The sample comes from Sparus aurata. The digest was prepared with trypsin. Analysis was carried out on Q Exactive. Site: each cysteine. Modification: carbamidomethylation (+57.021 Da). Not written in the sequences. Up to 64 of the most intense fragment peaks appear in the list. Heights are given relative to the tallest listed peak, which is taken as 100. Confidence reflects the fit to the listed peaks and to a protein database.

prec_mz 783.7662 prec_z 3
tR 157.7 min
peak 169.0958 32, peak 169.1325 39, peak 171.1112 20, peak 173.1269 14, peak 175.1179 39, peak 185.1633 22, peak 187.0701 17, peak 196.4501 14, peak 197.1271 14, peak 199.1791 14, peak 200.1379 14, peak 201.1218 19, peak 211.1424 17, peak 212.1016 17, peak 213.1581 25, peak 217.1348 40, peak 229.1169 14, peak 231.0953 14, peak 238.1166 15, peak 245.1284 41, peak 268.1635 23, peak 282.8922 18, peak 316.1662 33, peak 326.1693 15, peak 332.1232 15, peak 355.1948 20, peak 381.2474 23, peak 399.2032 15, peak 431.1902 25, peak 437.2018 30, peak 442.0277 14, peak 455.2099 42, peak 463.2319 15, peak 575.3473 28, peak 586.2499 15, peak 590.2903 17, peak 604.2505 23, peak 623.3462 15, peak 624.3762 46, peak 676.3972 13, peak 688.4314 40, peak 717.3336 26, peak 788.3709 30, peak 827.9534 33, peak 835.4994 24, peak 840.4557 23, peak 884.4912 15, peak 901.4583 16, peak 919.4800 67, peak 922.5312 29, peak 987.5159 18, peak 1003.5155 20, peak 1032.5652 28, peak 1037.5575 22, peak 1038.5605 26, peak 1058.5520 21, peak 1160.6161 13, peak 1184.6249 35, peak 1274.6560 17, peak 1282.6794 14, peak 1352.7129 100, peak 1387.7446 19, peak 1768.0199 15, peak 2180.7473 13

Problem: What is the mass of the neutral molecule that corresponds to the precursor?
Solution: The calculation (m/z − 1.00728) × 3 returns 2348.277 Da.

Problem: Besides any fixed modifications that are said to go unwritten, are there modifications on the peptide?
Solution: No modification to report.

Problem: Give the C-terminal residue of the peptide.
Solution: R (arginine).

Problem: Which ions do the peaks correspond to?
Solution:
175.12  y1 +R
575.35  y5
688.43  y6 +L
835.50  y7 +F
922.53  y8 +S
1037.56  y9 +D
1184.62  y10 +F
1352.71  y12 +PA
245.13  b2 +LM
316.17  b3 +A
884.49  b9
217.13  a2
355.19  int(PASV)
381.25  int(VLPA)
431.19  int(PAFD)
1038.56  y9 13C

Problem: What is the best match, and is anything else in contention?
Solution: LMALTPASVLPAFDSFLTSLVR, probability 99%

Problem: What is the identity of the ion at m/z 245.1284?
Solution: You are looking at b2 at m/z 245.1284, which corresponds to the first 2 residues (LM), charge 1+.

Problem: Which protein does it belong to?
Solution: Focadhesin (FOCAD, A0A671UN57), residues 674 to 695.

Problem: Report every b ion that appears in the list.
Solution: b2, b3 and b9.

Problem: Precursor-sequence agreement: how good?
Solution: Calculation gives m/z 783.7677, hence an error of -2.0 ppm.